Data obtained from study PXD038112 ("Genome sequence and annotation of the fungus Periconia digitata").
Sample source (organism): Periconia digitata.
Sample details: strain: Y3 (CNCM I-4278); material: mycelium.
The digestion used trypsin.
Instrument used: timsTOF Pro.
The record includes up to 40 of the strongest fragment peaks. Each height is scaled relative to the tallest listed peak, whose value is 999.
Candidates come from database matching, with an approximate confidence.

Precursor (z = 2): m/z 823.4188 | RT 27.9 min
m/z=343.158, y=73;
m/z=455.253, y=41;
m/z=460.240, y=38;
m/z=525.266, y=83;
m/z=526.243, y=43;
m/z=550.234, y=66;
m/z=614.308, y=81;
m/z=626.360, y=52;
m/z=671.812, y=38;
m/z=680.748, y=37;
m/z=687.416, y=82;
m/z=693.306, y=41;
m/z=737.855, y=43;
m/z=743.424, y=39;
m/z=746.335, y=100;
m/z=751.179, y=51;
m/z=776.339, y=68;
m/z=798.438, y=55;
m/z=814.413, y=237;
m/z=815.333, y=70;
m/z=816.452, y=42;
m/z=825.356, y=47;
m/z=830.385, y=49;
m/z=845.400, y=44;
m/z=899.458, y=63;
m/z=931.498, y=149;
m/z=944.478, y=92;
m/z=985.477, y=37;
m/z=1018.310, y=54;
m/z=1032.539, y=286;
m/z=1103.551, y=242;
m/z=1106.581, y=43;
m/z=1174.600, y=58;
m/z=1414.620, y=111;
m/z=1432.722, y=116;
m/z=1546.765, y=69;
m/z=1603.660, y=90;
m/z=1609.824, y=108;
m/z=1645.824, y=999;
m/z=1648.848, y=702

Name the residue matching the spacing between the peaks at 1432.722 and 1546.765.
Difference 114.043, in line with asparagine (N) (residue mass 114.043).

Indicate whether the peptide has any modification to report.
No reportable modification.

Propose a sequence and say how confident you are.
  VNESLATDEIISQAR (99%)

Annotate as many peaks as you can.
b3 343.158, b5-H2O 525.266, b5-NH3 526.243, b6 614.308, y6 687.416, y7-H2O 798.438, precursor-H2O++ 814.413, y7 816.452, b8 830.385, y8 931.498, y9 1032.539, y10 1103.551, y13 1432.722, y14 1546.765, precursor 1645.824

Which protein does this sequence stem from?
Myosin-2 (PDIGIT_LOCUS6387, A0A9W4XIM7), residues 433 to 447.

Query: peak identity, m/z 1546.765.
The peak at m/z 1546.765 is assigned to y14, which represents the last 14 residues (NESLATDEIISQAR), charge 1+.

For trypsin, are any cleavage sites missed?
None were missed.